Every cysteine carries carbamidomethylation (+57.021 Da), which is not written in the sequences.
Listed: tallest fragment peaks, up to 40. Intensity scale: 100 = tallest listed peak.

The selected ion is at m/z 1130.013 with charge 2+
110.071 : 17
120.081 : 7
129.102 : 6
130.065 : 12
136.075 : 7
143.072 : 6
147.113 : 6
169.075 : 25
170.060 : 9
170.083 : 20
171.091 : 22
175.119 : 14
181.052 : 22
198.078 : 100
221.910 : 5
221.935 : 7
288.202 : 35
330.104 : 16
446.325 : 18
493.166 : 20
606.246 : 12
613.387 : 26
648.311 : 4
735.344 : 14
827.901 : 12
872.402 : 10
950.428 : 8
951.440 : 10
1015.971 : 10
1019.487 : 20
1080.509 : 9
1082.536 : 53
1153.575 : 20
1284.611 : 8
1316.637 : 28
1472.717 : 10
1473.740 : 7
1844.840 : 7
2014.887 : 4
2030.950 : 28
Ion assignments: 175.119 (y1), 288.202 (y2), 648.311 (y5), 735.344 (y6), 872.402 (y7), 1082.536 (y9), 1153.575 (y10), 1316.637 (y11), 1472.717 (y13), 1844.840 (y16), 2030.950 (y17), 1015.971 (y17^2), 110.071 (immonium H), 136.075 (immonium Y)
Best candidate: (+42.01)-WWDEQGVYAPLHSMNDLR 99%
Modifications: acetylation on the N-terminus | Formula: C102H143N27O30S | Calculated monoisotopic mass: 2258.0215 Da | Measured neutral mass: 2258.011 Da | Stretches of unproven order: D3-Q5, G6-V7, P10-L11, M14-D16

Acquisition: The sample is from Homo sapiens. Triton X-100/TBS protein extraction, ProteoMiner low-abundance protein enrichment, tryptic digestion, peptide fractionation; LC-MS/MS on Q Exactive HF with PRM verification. Sample details: material: liver tissue; method: LC-MS/MS, Q Exactive HF. Proteolysis: trypsin. The method of fragmentation was HCD.